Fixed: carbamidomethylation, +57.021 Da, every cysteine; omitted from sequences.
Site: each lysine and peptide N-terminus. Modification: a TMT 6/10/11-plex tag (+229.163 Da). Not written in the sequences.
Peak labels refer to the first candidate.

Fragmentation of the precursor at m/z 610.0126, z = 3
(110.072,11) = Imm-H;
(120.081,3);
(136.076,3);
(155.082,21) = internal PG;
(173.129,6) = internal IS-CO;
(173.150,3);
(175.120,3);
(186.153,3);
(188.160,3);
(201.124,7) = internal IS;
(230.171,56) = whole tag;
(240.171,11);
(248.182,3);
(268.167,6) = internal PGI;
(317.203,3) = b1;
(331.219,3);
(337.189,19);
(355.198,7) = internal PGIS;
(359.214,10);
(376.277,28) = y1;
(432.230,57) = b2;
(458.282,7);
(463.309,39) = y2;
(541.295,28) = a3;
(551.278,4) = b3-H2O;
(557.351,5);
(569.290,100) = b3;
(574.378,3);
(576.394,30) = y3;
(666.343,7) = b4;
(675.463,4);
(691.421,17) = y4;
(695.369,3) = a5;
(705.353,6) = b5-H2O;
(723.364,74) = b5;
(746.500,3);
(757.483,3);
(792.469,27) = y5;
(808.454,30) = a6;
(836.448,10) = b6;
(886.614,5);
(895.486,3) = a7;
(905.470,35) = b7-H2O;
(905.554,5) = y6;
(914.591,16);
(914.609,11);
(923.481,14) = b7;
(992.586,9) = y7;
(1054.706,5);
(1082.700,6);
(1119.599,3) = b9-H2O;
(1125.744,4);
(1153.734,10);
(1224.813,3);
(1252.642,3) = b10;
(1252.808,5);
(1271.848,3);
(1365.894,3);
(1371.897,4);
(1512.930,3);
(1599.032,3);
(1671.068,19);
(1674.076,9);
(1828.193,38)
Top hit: SDHPGISITDLSK
Assignment confidence: 0.99
Molecular formula: C74[13C]8H136N18[15N]2O26
Monoisotopic mass: 1827.0144 Da
Mass error: +0.9 ppm
Backbone bonds with an ion: 12 of 12
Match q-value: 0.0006
Protein's organism: Homo sapiens
Order not shown by the fragments: none

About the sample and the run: The sample under study is from Homo sapiens. Sample conditions: strain: iPSC line with NKX2-1 GFP and SFTPC tdTomato reporters; material: iPSC-derived alveolar epithelial type 2 cells; genotype: doxycycline-inducible KRAS G12D in AAVS1; extract: whole proteome; tmt mix: doxycycline vs vehicle. Cleaved with trypsin. Acquisition instrument: Q Exactive HF-X. Charge deconvolution was applied to those fragments whose charge was readable.